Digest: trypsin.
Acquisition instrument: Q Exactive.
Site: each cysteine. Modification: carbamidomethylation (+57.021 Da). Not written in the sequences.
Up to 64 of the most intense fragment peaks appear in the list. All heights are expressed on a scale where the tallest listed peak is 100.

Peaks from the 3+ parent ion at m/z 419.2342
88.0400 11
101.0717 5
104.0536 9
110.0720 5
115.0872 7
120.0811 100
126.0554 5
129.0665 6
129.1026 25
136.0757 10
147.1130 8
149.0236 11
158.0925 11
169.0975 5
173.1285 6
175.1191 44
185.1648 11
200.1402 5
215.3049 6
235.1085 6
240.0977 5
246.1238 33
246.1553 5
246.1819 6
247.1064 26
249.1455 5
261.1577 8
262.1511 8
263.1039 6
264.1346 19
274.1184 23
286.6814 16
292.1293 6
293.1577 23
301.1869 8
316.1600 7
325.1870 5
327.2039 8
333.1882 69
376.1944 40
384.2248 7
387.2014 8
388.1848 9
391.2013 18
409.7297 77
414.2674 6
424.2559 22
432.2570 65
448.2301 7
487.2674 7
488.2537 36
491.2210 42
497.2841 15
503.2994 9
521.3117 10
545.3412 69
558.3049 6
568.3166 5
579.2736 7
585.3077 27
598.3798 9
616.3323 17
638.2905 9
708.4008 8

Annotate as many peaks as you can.
  104.05 imm M
  120.08 imm F
  129.10 y1-H2O
  147.11 y1
  261.16 y5-CH4SO^2
  293.16 y5^2
  325.19 internal NLP
  327.20 y3-CH4SO
  391.20 y3
  424.26 y4-CH4SO
  488.25 y4
  503.30 b4
  521.31 y5-CH4SO
  585.31 y5

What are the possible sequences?
FKNLPAPPPM(ox)K (99%)
Likely also present: QYLVSAR [z=2] - y1 175.12, y2 246.16, b2 292.13, y3 333.19, y4 432.26, y5 545.34, y6 708.40